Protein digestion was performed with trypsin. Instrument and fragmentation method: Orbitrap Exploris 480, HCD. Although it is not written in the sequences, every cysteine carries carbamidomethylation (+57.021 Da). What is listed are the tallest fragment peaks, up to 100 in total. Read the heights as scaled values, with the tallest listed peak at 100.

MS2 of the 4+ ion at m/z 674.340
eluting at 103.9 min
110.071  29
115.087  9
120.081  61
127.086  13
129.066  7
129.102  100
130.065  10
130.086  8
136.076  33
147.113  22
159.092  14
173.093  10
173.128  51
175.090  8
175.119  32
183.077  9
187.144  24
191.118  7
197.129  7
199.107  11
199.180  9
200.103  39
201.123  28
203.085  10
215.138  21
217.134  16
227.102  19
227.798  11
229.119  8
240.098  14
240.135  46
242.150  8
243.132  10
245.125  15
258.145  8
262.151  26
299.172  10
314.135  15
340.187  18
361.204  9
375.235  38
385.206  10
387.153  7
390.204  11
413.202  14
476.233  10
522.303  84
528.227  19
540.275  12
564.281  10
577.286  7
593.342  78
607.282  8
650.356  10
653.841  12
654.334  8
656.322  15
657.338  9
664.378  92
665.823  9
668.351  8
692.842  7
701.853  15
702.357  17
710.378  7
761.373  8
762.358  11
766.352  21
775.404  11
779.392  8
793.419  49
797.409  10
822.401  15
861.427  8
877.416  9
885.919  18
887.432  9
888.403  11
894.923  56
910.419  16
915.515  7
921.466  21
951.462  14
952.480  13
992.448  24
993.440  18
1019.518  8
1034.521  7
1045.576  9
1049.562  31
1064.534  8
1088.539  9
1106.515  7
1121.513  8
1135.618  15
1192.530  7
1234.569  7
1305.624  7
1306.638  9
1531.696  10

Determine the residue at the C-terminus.
Arginine, R.

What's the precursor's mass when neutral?
Take the m/z, subtract 1.00728, multiply what remains by 4, and you get 2693.331 Da.

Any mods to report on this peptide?
No modification to report.

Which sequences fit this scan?
EKPELAEPSHLNGPSSDLEAAFLSR 0.99

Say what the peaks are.
- 110.071: imm. H
- 120.081: imm. F
- 173.128: internal LS-CO
- 175.119: y1
- 199.107: internal PE-CO
- 201.123: internal LS
- 215.138: internal EL-CO
- 227.102: internal PE
- 229.119: internal DL
- 240.135: b2-H2O
- 243.132: internal EL
- 245.125: y2-NH3
- 258.145: b2
- 262.151: y2
- 314.135: internal EPS
- 340.187: internal PEL
- 375.235: y3
- 385.206: internal LEAA
- 387.153: internal PSSD
- 390.204: b7-H2O²⁺
- 522.303: y4
- 593.342: y5
- 650.356: b6-H2O
- 664.378: y6
- 692.842: b13-H2O²⁺
- 701.853: b13²⁺
- 702.357: b13²⁺ 13C
- 775.404: y7-H2O
- 779.392: b7-H2O
- 793.419: y7
- 797.409: b7
- 885.919: b17-H2O²⁺
- 894.923: b17²⁺
- 951.462: b18²⁺